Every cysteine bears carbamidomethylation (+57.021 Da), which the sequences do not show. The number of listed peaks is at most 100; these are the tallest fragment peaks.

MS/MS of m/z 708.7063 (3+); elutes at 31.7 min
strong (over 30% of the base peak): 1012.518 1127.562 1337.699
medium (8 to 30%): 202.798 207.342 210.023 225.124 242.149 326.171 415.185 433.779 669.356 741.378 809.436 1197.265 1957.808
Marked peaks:
- 741.378: y6
- 1012.518: y9 +GTI
- 1127.562: y10 +D
- 1337.699: y12 +PI
- 669.356: y12^2
- 242.149: b2 +LQ
- 225.124: b2-NH3
- 326.171: b3-NH3
Match: LQTTTEIPIDGTIYDTSKK
Certainty: strong
Mods: none
Chemical formula: C93H154N22O34
Calculated mass: 2123.0998 Da
Error: -1.3 ppm
Explained intensity: 66%
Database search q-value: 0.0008
Measured neutral mass: 2123.097 Da
Peptide ends: one end was not made by the enzyme

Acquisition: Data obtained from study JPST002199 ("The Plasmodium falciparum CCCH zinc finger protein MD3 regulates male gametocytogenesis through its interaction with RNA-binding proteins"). Enzyme: trypsin. Fragment ions were generated by HCD.